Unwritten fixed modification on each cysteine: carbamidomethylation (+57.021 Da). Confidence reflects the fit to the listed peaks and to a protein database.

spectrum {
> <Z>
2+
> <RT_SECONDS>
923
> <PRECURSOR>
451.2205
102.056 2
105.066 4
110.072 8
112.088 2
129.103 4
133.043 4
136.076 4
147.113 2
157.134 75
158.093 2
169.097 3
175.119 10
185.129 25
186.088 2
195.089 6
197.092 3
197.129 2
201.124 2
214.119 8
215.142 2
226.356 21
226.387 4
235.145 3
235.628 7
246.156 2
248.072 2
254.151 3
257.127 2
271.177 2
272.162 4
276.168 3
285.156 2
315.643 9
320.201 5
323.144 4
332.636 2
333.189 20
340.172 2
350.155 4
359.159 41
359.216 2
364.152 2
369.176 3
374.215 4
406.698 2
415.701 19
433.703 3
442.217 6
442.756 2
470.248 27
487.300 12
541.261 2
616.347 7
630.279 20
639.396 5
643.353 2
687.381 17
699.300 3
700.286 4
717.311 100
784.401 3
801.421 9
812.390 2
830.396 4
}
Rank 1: ALSCHGTR
Confidence: almost certain
Monoisotopic mass: 900.4236 Da
Bond coverage: 7 of 7
Protein: Protein TANC2 (TANC2, Q9HCD6)
Position in protein: 385-392
Specificity: one end was not made by the enzyme
Residues whose order the peaks leave open: none
Peak labels: immonium H 110.072, immonium R-NH3 112.088, immonium C(cam) 133.043, a2 157.134, y1-NH3 158.093, y1 175.119, b2 185.129, HG internal 195.089, LS internal 201.124, y4++ 235.628, SC internal 248.072, b3-H2O 254.151, b3 272.162, y2 276.168, y5++ 315.643, y3 333.189, y6-H2O++ 350.155, y6++ 359.159, y7-H2O++ 406.698, y7++ 415.701, prec-H2O++ 442.217, y4 470.248, y5 630.279, y6-H2O 699.300, y6-NH3 700.286, y6 717.311, y7-H2O 812.390, y7 830.396

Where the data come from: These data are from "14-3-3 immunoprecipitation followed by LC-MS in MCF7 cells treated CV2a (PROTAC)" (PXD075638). Sampled organism(s): Homo sapiens. The sample: strain: MCF7; material: cells; extract: pan-14-3-3 immunoprecipitation. The peptides come from proteins digested with trypsin. Tandem mass spectra were obtained on Orbitrap Exploris 480 by means of HCD fragmentation.